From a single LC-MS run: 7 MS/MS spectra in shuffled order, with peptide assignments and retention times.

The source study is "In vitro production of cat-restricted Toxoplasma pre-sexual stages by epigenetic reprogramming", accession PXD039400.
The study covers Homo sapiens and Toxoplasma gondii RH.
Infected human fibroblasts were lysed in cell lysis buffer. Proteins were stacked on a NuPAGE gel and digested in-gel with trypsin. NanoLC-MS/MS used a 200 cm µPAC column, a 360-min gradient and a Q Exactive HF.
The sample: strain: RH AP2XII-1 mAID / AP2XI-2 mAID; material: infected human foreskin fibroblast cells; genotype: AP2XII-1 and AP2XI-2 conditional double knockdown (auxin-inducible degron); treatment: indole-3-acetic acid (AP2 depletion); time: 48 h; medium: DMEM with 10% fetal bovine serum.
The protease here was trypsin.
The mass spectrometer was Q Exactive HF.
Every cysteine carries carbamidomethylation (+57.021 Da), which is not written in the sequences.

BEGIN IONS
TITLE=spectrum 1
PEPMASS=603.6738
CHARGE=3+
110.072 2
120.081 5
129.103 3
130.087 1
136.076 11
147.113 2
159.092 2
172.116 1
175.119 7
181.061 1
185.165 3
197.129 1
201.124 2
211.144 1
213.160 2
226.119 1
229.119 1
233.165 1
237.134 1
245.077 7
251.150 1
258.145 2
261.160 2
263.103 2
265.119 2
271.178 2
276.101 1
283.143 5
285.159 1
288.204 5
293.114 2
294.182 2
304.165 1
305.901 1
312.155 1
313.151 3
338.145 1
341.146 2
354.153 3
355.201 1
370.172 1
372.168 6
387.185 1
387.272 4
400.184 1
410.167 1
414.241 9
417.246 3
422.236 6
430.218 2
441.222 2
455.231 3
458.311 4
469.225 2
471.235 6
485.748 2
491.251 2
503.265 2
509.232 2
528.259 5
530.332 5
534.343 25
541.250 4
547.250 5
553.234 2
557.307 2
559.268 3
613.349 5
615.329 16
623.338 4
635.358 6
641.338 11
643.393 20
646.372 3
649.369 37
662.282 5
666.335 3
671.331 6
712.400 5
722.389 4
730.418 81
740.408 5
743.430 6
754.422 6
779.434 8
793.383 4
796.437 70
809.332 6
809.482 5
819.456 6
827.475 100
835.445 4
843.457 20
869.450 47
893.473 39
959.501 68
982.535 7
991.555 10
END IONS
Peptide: FSHVGLLDLPSGQAVLR
Est. probability: 0.99
Peak assignments:
  110.072 imm(H)
  120.081 imm(F)
  175.119 y1
  185.165 int VL-CO
  201.124 int LD-CO
  211.144 int LP
  213.160 int VL
  229.119 int LD
  237.134 int HV
  271.178 y2-NH3
  288.204 y2
  354.153 b3-H2O
  355.201 int LPSG
  370.172 int PSGQ
  372.168 b3
  387.272 y3
  414.241 y8++
  458.311 y4
  471.235 b4
  528.259 b5
  613.349 a6
  623.338 b6-H2O
  641.338 b6
  643.393 y6
  712.400 y7-H2O
  730.418 y7
  754.422 b7
  779.434 y15-NH3++
  827.475 y8
  869.450 b8
  982.535 b9
Probable second peptide in the scan: DEYFDFVIR, charge 2, m/z 602.29; its peaks: b2 245.077, y4 534.343, y5 649.369, y6 796.437, y7 959.501
RT (min): 186.5

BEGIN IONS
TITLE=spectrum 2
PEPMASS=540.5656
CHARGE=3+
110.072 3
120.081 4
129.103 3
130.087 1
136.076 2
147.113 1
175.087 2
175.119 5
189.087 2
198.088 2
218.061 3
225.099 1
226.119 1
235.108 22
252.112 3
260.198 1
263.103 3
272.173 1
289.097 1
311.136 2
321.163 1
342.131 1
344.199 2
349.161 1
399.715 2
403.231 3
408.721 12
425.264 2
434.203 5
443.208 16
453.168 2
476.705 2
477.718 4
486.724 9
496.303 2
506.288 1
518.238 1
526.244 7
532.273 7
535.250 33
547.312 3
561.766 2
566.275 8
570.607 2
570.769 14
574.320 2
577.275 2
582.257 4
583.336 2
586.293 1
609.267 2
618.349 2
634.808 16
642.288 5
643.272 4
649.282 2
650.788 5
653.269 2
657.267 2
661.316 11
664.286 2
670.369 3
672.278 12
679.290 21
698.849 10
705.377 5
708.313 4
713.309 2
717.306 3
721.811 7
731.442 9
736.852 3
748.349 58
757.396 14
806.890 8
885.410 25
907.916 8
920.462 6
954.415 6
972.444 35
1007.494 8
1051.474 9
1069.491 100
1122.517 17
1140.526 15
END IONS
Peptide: DFGCAPSHSEEVER
Est. probability: 0.99
Peak assignments:
  110.072 imm(H)
  120.081 imm(F)
  175.119 y1
  218.061 int GC
  225.099 int SH
  235.108 a2
  263.103 b2
  289.097 int GCA
  403.231 y3
  434.203 y7-H2O++
  443.208 y7++
  477.718 y8-H2O++
  486.724 y8++
  526.244 y9-H2O++
  532.273 y4
  535.250 y9++
  561.766 y10-H2O++
  570.769 y10++
  650.788 y11++
  661.316 y5
  679.290 y12++
  748.349 y6
  885.410 y7
  972.444 y8
  1051.474 y9-H2O
  1069.491 y9
  1122.517 y10-H2O
  1140.526 y10
RT (min): 48.5

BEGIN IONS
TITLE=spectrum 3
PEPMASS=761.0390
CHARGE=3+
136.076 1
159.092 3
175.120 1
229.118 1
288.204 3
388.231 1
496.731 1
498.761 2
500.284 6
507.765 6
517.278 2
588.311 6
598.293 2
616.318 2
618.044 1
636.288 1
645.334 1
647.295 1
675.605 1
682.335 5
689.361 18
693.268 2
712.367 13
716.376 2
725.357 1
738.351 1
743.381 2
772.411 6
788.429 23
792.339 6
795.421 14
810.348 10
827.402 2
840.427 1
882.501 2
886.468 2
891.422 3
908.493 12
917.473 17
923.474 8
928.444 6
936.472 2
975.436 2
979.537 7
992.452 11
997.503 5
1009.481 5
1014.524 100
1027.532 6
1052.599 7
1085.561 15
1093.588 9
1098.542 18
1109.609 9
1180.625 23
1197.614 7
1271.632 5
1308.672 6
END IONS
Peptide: TGTCQYVVTWAPEVTAENVR
Est. probability: 0.99
Peak assignments:
  136.076 imm(Y)
  159.092 imm(W)
  175.120 y1
  229.118 int EV
  388.231 y3
  498.761 y9-H2O++
  507.765 y9++
  517.278 y4
  588.311 y5
  689.361 y6
  693.268 b6-H2O
  788.429 y7
  792.339 b7-H2O
  810.348 b7
  917.473 y8
  992.452 b9-H2O
  997.503 y9-NH3
  1014.524 y9
  1085.561 y10
  1271.632 y11
RT (min): 158.9

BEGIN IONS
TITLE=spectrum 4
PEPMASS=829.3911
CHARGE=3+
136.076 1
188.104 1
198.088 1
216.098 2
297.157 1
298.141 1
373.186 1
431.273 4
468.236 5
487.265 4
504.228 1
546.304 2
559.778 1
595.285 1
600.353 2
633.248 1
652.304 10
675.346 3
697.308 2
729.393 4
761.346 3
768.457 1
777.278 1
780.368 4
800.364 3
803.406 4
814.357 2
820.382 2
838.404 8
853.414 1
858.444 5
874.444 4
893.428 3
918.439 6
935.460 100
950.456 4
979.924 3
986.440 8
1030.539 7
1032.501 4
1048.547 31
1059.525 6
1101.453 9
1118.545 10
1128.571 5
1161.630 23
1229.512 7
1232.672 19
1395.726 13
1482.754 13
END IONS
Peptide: NTVDGDLCESYALLPYEDQKR
Est. probability: 0.99
Peak assignments:
  136.076 imm(Y)
  188.104 a2
  198.088 b2-H2O
  216.098 b2
  297.157 b3-H2O
  298.141 b3-NH3
  431.273 y3
  468.236 y7++
  546.304 y4
  675.346 y5
  697.308 b7-H2O
  761.346 int PYEDQK
  820.382 y6-H2O
  838.404 y6
  918.439 y7-NH3
  935.460 y7
  1030.539 y8-H2O
  1048.547 y8
  1161.630 y9
  1232.672 y10
  1395.726 y11
  1482.754 y12
RT (min): 145.1

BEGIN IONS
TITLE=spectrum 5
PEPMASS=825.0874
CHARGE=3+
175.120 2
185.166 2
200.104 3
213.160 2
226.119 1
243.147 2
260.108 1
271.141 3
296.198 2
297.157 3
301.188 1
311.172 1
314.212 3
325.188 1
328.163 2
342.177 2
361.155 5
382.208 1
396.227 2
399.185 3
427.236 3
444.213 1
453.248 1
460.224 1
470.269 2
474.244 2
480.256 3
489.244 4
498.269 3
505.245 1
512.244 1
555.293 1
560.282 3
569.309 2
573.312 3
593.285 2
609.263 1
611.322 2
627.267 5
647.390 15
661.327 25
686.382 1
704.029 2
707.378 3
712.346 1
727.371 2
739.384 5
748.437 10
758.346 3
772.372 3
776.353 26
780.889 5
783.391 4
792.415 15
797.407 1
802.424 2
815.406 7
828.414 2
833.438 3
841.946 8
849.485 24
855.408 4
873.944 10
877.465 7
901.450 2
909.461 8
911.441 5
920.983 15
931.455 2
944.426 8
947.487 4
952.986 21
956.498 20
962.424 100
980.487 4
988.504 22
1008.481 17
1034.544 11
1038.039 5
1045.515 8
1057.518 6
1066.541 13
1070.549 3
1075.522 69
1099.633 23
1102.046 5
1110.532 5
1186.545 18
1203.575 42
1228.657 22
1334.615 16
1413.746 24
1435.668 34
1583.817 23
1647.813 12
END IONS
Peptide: GAAAAGVASAVSM(ox)GQEHLTTPYVLR
Est. probability: 0.99
Peak assignments:
  175.120 y1
  200.104 b3
  243.147 a4
  271.141 b4
  342.177 b5
  453.248 int HLTT
  470.269 a7
  480.256 b7-H2O
  498.269 b7
  569.309 b8
  647.390 y5
  707.378 y12++
  727.371 b10
  748.437 y6
  772.372 y13-NH3++
  780.889 y13++
  815.406 y14-H2O++
  841.946 y15-CH4SO++
  849.485 y7
  873.944 y15++
  877.465 y16-CH4SO++
  909.461 y16++
  920.983 y17-CH4SO++
  952.986 y17++
  956.498 y18-CH4SO++
  988.504 y18++
  1034.544 y20-CH4SO++
  1038.039 y19++
  1057.518 y20-H2O++
  1066.541 y20++
  1099.633 y9
  1102.046 y21++
  1228.657 y10
  1413.746 y12
  1583.817 y14-CH4SO
  1647.813 y14
Probable second peptide in the scan: LVTMQIWDTAGQER, charge 2, m/z 824.41; its peaks: b2 213.160, y4 489.244, y5 560.282, b5 573.312, y6 661.327, y7 776.353, y9 1075.522, y10 1203.575, y11 1334.615, y12 1435.668
RT (min): 147.6

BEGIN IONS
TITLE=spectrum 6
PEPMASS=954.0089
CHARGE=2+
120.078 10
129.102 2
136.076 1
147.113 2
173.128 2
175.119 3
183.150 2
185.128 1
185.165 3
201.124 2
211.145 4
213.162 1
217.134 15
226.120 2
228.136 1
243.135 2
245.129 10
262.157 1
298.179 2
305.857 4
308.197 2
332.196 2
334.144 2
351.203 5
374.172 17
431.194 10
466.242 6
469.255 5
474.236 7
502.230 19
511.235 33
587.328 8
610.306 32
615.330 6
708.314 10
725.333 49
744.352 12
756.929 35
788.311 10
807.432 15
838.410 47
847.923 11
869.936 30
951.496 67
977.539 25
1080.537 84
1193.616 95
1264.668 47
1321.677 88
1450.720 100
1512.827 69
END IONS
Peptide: VLPFEGALELLDVCGFK
Est. probability: 0.99
Peak assignments:
  120.078 imm(F)
  129.102 y1-H2O
  147.113 y1
  183.150 int LP-CO
  185.128 int AL
  185.165 a2
  211.145 int LP
  213.162 b2
  217.134 int PF-CO
  243.135 int LE
  245.129 int PF
  351.203 y3
  374.172 int PFE
  431.194 int PFEG
  502.230 int PFEGA
  511.235 y4
  610.306 y5
  708.314 y6-NH3
  725.333 y6
  838.410 y7
  847.923 y15++
  951.496 y8
  1080.537 y9
  1193.616 y10
  1264.668 y11
  1321.677 y12
  1450.720 y13
RT (min): 368.6

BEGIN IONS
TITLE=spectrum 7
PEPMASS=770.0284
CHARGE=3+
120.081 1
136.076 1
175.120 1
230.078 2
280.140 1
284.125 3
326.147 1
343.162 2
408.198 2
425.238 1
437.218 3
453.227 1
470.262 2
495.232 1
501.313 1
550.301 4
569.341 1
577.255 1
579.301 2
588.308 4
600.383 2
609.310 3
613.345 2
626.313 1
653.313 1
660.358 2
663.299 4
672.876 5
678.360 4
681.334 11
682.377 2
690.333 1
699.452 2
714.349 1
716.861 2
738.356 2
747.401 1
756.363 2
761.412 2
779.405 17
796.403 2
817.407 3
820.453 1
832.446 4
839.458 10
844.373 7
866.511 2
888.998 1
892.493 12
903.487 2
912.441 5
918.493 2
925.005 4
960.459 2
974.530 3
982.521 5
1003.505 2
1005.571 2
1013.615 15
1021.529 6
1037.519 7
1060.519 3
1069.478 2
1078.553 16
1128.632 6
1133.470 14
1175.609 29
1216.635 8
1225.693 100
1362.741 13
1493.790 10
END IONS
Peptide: AAHAGSWYSSDPGELTQLFDR
Est. probability: 0.99
Peak assignments:
  120.081 imm(F)
  136.076 imm(Y)
  175.120 y1
  280.140 b3
  284.125 int PGE
  408.198 b5
  437.218 y3
  495.232 b6
  550.301 y4
  579.301 y10-H2O++
  588.308 y10++
  626.313 int PGELTQ
  660.358 y5-H2O
  663.299 b7-H2O
  678.360 y5
  779.405 y6
  844.373 b8
  892.493 y7
  1021.529 y8
  1078.553 y9
  1133.470 b11
  1175.609 y10
Probable second peptide in the scan: NDLDAVALMHPDGSAVVVVLNR, charge 3, m/z 769.07; its peaks: b2 230.078, b3 343.162, y4 501.313, y5 600.383, y6 699.452, y10 1013.615, y12 1225.693, y14 1493.790
RT (min): 212.6